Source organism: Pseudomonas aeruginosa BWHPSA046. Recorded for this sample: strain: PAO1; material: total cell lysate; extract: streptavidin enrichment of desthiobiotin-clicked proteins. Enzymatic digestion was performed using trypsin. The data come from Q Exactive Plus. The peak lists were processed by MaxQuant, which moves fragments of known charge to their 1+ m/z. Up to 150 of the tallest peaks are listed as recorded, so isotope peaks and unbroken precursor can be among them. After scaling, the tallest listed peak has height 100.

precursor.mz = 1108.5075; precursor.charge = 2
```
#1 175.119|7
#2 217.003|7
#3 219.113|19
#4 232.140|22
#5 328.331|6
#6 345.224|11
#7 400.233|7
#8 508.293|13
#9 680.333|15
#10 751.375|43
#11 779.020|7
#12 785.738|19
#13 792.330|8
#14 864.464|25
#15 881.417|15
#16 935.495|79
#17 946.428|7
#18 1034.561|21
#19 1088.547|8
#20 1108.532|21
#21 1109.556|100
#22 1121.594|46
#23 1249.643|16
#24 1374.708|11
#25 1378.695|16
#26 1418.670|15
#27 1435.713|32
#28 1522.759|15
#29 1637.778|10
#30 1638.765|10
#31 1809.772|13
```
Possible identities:
#1 FASTGDDSGEQSVALAD[Carbamidomethyl]YIGR 90%
PTMs: carbamidomethylation on D17
Elemental formula: C93H142N26O37
Calculated monoisotopic mass: 2215.0029 Da
Mass error: -1.1 ppm
Cleavages seen: 16 of 20
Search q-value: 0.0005
Organism: Pseudomonas aeruginosa
Precursor neutral mass: 2215.000 Da
Fragment ions:
175.119  y1
219.113  b2
232.140  y2
345.224  y3
508.293  y4
680.333  y5
751.375  y6
864.464  y7
935.495  y8
1034.561  y9
1121.594  y10
1249.643  y11
1378.695  y12
1435.713  y13
1522.759  y14
1637.778  y15